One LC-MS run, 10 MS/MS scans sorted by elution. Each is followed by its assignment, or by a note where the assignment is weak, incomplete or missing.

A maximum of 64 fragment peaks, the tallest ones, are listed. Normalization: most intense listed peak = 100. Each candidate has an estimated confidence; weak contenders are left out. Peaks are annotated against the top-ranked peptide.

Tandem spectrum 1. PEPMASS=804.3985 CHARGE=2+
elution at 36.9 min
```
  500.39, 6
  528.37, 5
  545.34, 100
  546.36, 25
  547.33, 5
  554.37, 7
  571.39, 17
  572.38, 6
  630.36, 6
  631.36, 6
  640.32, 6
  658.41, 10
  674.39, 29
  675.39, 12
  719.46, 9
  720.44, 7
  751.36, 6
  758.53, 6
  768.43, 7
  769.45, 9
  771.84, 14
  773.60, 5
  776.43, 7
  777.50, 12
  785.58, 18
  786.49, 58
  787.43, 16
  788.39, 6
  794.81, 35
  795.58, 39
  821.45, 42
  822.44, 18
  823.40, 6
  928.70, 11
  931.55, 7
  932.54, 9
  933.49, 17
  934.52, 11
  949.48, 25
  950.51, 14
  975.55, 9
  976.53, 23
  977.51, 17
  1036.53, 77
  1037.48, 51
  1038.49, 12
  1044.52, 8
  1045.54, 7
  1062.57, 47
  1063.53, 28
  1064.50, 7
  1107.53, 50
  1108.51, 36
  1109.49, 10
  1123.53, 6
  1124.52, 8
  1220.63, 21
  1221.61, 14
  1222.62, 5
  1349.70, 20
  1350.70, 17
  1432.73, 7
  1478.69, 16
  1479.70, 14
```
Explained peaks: 545.34 = y4; 674.39 = y5 +E; 821.45 = y6 +F; 949.48 = y7 +Q; 1036.53 = y8 +S; 1107.53 = y9 +A; 1220.63 = y10 +L; 1349.70 = y11 +E; 1478.69 = y12 +E; 500.39 = b4; 571.39 = b5 +A; 658.41 = b6 +S; 786.49 = b7 +Q; 933.49 = b8 +F; 1062.57 = b9 +E; 1432.73 = b12 +PLC[+57.0215]; 528.37 = y4-NH3; 931.55 = y7-H2O; 932.54 = y7-NH3; 554.37 = b5-NH3; 640.32 = b6-H2O; 768.43 = b7-H2O; 769.45 = b7-NH3; 1044.52 = b9-H2O; 630.36 = a6; 758.53 = a7; 794.81 = prec-H2O++; 546.36 = y4 iso1; 572.38 = b5 iso1; 787.43 = b7 iso1; 822.44 = y6 iso1; 934.52 = b8 iso1; 950.51 = y7 iso1; 1037.48 = y8 iso1; 1063.53 = b9 iso1; 1108.51 = y9 iso1; 1221.61 = y10 iso1; 1350.70 = y11 iso1; 1479.70 = y12 iso1
Hits:
1. KEELASQFEPLC[+57.0215]R selected as M+1 99%
PTMs: carbamidomethylation on C12; Intensity explained: 77%; Bond coverage: 10 of 12; From protein: Histidine kinase/HSP90-like ATPase domain-containing protein (CHLRE_09g386750v5, A8J1U1)

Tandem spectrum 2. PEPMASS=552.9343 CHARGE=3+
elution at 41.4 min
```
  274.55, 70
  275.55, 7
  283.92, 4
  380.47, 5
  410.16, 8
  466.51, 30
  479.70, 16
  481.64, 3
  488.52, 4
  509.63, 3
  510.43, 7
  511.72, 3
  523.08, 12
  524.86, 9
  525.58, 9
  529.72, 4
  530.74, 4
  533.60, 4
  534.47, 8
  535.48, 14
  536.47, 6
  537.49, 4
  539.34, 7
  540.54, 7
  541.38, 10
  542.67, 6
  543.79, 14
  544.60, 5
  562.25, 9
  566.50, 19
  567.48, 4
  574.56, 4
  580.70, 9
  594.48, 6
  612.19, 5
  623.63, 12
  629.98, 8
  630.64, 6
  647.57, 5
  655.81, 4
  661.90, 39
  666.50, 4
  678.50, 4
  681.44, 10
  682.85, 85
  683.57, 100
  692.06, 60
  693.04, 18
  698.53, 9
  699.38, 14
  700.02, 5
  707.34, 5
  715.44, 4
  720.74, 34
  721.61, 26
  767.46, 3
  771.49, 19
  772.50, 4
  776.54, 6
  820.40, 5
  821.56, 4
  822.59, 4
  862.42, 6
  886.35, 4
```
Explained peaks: 681.44 = y5; 410.16 = y6++ +H; 466.51 = y7++ +L; 523.08 = y8++ +L; 580.70 = y9++ +D; 629.98 = y10++ +V; 698.53 = y11++ +H; 612.19 = b5; 692.06 = b11++; 543.79 = b9-H2O++; 682.85 = b11-H2O++
Hits:
1. EMHVDLLHEYDVR selected as M+1 99%
PTMs: none; Intensity explained: 30%; Bond coverage: 8 of 12; From protein: type I protein arginine methyltransferase (CHLRE_02g141626v5, A0A2K3E4A6)

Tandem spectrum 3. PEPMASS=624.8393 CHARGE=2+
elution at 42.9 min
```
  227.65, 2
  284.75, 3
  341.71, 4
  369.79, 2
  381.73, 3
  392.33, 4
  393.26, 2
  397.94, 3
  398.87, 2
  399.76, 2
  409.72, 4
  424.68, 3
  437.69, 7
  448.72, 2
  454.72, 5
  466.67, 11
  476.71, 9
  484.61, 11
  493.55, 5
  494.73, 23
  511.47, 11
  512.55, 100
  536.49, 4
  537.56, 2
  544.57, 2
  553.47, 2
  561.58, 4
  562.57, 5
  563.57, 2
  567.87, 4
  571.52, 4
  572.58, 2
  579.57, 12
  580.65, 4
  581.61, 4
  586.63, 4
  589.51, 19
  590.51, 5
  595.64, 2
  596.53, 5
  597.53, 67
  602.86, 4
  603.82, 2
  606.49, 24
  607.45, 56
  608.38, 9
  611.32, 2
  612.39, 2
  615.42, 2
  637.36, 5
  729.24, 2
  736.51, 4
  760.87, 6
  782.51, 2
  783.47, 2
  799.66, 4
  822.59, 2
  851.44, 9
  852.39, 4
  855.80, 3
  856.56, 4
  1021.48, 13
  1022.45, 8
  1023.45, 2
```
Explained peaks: 536.49 = y4; 637.36 = y5 +T; 736.51 = y6 +V; 851.44 = y7 +D; 1021.48 = y9 +GL; 511.47 = y9++; 512.55 = b5; 611.32 = b6 +V; 852.39 = y7 iso1; 1022.45 = y9 iso1
Hits:
1. ILGLDVTTQC[+57.0215]K selected as M+1 95%
PTMs: carbamidomethylation on C10; Intensity explained: 29%; Bond coverage: 5 of 10; From protein: Inosine/uridine-preferring nucleoside hydrolase domain-containing protein (CHLRE_06g271050v5, A0A2K3DNB6)

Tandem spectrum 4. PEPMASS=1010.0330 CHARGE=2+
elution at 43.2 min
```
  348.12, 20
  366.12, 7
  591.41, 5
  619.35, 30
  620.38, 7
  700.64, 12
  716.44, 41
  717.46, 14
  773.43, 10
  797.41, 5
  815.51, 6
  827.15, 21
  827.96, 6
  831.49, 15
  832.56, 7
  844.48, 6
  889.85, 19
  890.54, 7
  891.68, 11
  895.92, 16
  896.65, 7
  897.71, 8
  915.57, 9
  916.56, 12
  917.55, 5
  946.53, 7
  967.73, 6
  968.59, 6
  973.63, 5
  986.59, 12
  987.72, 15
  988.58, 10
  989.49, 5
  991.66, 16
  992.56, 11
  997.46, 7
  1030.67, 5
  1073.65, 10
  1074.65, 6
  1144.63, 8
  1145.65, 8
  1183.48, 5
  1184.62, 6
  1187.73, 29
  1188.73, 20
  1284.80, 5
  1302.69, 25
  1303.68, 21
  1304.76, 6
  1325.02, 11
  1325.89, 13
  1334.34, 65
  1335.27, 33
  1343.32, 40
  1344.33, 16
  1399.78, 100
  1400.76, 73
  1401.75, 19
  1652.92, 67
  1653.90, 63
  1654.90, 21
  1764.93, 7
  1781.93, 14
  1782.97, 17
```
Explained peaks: 815.51 = y7; 916.56 = y8 +T; 1187.73 = y11 +GTL; 1399.78 = y13 +PD; 1652.92 = y16 +PGV; 827.15 = y16++; 1781.93 = y17 +E; 891.68 = y17++; 366.12 = b3 +HVE; 831.49 = b8; 989.49 = b10 +GT; 797.41 = y7-H2O; 1764.93 = y17-NH3; 348.12 = b3-H2O; 591.41 = a6; 619.35 = y5 or b6; 700.64 = y13++ or b14++; 716.44 = y6 or b7; 1302.69 = y12 or b13; 832.56 = b8 iso1; 917.55 = y8 iso1; 1188.73 = y11 iso1; 1400.76 = y13 iso1; 1653.90 = y16 iso1; 1782.97 = y17 iso1
Hits:
1. HVEPGVPDGTLTVPTTIER selected as M+1 99%
PTMs: none; Intensity explained: 55%; Bond coverage: 7 of 18; From protein: Glucosidase II subunit alpha (CHLRE_03g190500v5, A0A2K3DYA8)

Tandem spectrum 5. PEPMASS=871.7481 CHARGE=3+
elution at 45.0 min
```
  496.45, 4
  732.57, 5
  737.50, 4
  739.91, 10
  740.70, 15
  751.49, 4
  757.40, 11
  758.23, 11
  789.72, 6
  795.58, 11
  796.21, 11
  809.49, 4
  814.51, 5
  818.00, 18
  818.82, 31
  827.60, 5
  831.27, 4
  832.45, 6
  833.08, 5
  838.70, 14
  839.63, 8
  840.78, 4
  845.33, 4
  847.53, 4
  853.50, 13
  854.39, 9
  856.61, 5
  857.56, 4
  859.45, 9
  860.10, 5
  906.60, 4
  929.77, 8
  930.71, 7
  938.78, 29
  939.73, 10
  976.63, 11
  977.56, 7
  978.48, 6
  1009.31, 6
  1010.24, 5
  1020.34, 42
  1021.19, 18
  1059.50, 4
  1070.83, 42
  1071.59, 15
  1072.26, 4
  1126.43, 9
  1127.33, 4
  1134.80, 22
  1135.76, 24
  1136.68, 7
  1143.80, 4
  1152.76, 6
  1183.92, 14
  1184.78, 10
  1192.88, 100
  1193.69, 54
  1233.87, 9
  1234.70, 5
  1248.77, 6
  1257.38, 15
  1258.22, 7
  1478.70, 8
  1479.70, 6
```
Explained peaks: 496.45 = y4; 732.57 = y6 +HV; 976.63 = y8 +PF; 1478.70 = y12; 739.91 = y12++; 818.00 = y13++ +R; 938.78 = y15++ +QL; 1020.34 = y16++ +Y; 1070.83 = y17++ +T; 757.40 = y18+++ +E; 1192.88 = y19++ +D; 795.58 = y19+++; 1257.38 = y20++ +E; 838.70 = y20+++; 818.82 = b13++; 1233.87 = b20++; 1134.80 = y18++ or b9; 977.56 = y8 iso1; 1479.70 = y12 iso1
Hits:
1. VEDETYQLRPMNC[+57.0215]PFHVSVYK selected as M+1 95%
PTMs: carbamidomethylation on C13; Intensity explained: 51%; Bond coverage: 12 of 20; From protein: threonine--tRNA ligase (CHLRE_10g421600v5, A0A2K3D985)

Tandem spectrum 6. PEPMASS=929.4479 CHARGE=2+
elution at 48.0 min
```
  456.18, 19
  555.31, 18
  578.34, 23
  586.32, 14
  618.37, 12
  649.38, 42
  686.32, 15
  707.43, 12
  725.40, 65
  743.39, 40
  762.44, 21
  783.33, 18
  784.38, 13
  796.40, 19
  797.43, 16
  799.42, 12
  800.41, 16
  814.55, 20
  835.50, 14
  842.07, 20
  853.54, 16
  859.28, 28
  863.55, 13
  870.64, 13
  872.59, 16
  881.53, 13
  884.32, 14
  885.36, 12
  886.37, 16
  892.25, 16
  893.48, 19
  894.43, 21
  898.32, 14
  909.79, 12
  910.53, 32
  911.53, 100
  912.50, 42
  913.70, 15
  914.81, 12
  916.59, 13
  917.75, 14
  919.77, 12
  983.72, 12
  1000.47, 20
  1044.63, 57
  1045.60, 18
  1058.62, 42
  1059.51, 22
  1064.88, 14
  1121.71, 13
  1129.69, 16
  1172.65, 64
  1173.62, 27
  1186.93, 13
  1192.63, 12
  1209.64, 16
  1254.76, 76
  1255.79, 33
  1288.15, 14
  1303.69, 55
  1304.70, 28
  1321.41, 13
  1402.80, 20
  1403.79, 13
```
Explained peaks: 578.34 = y5; 649.38 = y6 +A; 762.44 = y7 +L; 1058.62 = y10 +QPA; 1172.65 = y11 +N; 1303.69 = y12 +M; 1402.80 = y13 +V; 456.18 = b3 +YYE; 555.31 = b4 +V; 686.32 = b5 +M; 800.41 = b6 +N; 1209.64 = b10; 783.33 = b6-NH3; 1192.63 = b10-NH3; 1059.51 = y10 iso1; 1173.62 = y11 iso1; 1304.70 = y12 iso1; 1403.79 = y13 iso1
Hits:
1. YYEVMNQPALAC[+57.0215]SLAK 90%
PTMs: carbamidomethylation on C12; Intensity explained: 32%; Bond coverage: 7 of 15; From protein: 14-3-3-like protein (erb14, Q7X7A7); Termini: one end was not made by the enzyme

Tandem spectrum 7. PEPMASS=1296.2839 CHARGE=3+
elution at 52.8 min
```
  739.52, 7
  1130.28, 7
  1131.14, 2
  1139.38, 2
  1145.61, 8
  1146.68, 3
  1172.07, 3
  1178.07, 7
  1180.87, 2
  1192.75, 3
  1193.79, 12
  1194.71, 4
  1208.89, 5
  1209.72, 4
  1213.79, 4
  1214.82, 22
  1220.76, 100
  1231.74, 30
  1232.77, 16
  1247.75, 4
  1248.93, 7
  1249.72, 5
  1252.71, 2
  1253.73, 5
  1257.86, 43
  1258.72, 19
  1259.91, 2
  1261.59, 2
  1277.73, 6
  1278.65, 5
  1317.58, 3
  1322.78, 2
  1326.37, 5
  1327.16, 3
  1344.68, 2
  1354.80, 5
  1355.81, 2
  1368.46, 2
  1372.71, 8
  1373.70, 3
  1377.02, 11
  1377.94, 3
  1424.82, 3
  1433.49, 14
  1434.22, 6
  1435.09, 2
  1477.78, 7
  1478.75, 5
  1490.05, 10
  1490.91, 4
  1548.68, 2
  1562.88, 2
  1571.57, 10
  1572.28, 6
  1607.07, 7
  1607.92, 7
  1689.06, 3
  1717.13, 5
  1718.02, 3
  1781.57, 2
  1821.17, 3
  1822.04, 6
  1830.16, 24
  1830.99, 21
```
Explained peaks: 1193.79 = y9; 1477.78 = y11 +HF; 1130.28 = y17++; 1180.87 = y18++ +T; 1257.86 = y20++ +PG; 1326.37 = y21++ +H; 1377.02 = y22++ +T; 1433.49 = y23++ +L; 1490.05 = y24++ +I; 1571.57 = y25++ +Y; 1607.07 = y26++ +A; 1717.13 = y28++ +GY; 1781.57 = y29++ +E; 1830.16 = y30++ +P; 1372.71 = b12; 1322.78 = y10-H2O; 1354.80 = b12-H2O; 1194.71 = y9 iso1; 1373.70 = b12 iso1; 1478.75 = y11 iso1
Hits:
1. NLPEGYAYILTHPGTPC[+57.0215]VFYDHFYQEENNLRK selected as M+1 30%
2. NLPEGYAYILTHPGTPC[+57.0215]VFYDHFYQEENN[+0.9840]LRK 25%
3. NLPEGYAYILTHPGTPC[+57.0215]VFYDHFYQEEN[+0.9840]NLRK 25%
4. NLPEGYAYILTHPGTPC[+57.0215]VFYDHFYQ[+0.9840]EENNLRK 5%
Deamidation and a 13C precursor both add about 1 Da.
From protein: Alpha-amylase (CHLRE_08g362450v5, A0A2K3DGK5)

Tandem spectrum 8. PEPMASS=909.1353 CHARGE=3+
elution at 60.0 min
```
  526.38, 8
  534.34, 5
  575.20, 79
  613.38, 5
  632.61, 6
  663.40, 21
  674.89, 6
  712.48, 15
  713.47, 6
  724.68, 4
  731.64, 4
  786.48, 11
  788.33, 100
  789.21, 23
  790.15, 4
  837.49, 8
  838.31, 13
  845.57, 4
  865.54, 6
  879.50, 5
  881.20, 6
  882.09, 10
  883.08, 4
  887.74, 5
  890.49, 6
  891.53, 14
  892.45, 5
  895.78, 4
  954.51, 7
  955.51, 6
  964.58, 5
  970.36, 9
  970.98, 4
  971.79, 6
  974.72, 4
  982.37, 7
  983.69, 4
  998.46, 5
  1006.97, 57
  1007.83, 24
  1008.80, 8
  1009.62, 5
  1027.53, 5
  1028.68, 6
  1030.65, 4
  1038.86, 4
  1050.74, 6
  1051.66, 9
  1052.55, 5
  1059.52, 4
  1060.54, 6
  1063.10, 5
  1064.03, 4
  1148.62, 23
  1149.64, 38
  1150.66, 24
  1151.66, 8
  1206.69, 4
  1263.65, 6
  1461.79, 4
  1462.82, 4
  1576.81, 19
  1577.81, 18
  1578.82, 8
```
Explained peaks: 786.48 = y6; 954.51 = y8 +PA; 1051.66 = y9 +P; 526.38 = y9++; 1148.62 = y10 +P; 575.20 = y10++; 1263.65 = y11 +D; 881.20 = y16++; 865.54 = b8; 964.58 = b9 +V; 1206.69 = b11 +LE; 674.89 = b13++ +AA; 1461.79 = b14 +L; 1576.81 = b15 +D; 970.36 = b19++; 1052.55 = y9 iso1; 1462.82 = b14 iso1; 1577.81 = b15 iso1
Hits:
1. TLDLYTSAVLEAALDPPPAPAQEWR selected as M+1 90%
PTMs: none; Intensity explained: 30%; Bond coverage: 9 of 24

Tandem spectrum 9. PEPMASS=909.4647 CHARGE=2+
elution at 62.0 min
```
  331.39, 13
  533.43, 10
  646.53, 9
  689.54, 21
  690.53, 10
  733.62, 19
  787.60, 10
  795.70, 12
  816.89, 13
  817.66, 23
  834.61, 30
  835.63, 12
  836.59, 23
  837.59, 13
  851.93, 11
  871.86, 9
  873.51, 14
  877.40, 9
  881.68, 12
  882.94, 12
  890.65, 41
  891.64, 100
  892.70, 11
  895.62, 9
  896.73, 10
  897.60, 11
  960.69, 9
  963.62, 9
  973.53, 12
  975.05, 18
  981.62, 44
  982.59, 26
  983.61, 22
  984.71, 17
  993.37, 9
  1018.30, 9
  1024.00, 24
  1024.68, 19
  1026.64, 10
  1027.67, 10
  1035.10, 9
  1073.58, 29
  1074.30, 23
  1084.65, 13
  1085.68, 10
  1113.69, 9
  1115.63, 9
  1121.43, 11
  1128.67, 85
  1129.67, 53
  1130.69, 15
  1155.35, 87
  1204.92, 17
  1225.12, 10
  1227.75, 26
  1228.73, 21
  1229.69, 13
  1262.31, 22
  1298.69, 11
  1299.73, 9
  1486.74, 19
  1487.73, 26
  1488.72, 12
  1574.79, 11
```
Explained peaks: 331.39 = y3 +SPK; 533.43 = y5 +MA; 646.53 = y6 +L; 733.62 = y7 +S; 834.61 = y8 +T; 981.62 = y9 +F; 1128.67 = y10 +F; 1227.75 = y11 +V; 1298.69 = y12 +A; 1574.79 = y14 +EF; 689.54 = b6; 836.59 = b7 +F; 1084.65 = b9 +FT; 1486.74 = b13; 963.62 = y9-H2O; 690.53 = b6 iso1; 835.63 = y8 iso1; 837.59 = b7 iso1; 982.59 = y9 iso1; 1085.68 = b9 iso1; 1129.67 = y10 iso1; 1228.73 = y11 iso1; 1299.73 = y12 iso1
Hits:
1. LEEFAVFFTSLMASPK selected as M+1 99%
PTMs: none; Intensity explained: 40%; Bond coverage: 10 of 15; From protein: RING-type E3 ubiquitin transferase (CHLRE_09g398350v5, A0A2K3DD15)

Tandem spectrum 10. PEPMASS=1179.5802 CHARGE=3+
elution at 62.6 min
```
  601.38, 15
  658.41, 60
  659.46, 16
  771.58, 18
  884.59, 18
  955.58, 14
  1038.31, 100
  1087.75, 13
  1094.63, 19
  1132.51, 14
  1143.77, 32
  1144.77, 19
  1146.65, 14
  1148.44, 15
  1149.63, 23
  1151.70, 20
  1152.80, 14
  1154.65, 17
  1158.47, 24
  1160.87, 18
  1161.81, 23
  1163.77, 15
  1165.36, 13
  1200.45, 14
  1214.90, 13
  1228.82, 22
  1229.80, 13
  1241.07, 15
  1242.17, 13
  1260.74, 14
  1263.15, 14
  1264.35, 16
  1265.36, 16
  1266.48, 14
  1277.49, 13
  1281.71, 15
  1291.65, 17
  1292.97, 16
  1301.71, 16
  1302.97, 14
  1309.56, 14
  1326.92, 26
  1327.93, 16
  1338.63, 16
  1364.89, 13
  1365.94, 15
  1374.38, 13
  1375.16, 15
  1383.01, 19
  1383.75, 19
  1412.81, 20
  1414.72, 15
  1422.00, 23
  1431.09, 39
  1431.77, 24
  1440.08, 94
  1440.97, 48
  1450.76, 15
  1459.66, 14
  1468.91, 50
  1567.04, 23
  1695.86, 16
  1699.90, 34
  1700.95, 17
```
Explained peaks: 601.38 = y5; 658.41 = y6 +G; 771.58 = y7 +L; 884.59 = y8 +L; 955.58 = y9 +A; 1143.77 = y11 +GM; 1301.71 = y13 +SA; 1414.72 = y14 +L; 1149.63 = b10; 1291.65 = b24++; 1383.75 = b26++ +AL; 1440.08 = b27++ +L; 1468.91 = b28++ +G; 1567.04 = b30++ +PV; 1695.86 = b32++ +EE; 659.46 = y6 iso1; 1144.77 = y11 iso1
Hits:
1. DKWLAFVSTTMETAN[+0.9840]PEAELSAGMALLGPVEEK 45%
2. DKWLAFVSTTMETANPEAELSAGMALLGPVEEK selected as M+1 5%
3. none of these 50%
Deamidation and a 13C precursor both add about 1 Da.

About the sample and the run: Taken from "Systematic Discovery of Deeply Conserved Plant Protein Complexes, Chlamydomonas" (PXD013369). The biological source of the sample is Chlamydomonas reinhardtii. The sample: run type: fraction series; material: whole cells; fraction: 50. The peptides result from digestion with trypsin. MS/MS fragmentation: CID. Fragments were measured at unit resolution, so match them within 0.5 m/z.